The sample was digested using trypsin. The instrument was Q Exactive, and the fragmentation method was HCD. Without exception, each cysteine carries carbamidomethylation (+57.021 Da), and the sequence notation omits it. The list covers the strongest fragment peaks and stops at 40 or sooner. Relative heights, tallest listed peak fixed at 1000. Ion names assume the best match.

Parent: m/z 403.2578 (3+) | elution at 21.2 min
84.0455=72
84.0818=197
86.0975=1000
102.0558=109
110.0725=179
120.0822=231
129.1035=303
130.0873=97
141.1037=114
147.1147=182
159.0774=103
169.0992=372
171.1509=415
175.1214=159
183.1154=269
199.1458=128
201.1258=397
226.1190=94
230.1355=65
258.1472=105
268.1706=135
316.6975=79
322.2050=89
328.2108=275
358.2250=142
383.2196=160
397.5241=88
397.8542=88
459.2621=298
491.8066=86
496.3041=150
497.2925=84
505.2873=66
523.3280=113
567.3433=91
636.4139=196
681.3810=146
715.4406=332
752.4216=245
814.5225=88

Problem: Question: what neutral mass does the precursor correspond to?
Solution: With 1.00728 as the proton mass, (m/z − 1.00728) × 3 = 1206.752 Da.

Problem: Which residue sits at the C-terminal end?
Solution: K = lysine.

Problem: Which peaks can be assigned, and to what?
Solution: [(147.11, "y1"), (459.26, "y4"), (230.14, "y4^2"), (491.81, "y9^2"), (523.33, "b5"), (636.41, "b6"), (129.10, "y1-18"), (130.09, "y1-17"), (84.05, "imm Q-17"), (84.08, "imm K-17"), (86.10, "imm L/I")]

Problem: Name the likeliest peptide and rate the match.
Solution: KPTPVLLPQSK
Conf.: 99%
Competing matches: -
Another precursor seems to contribute: VVTGVANALAHR [z=3] - y1 175.12, b2 199.15, y3 383.22, y4 496.30, y5 567.34, y7 752.42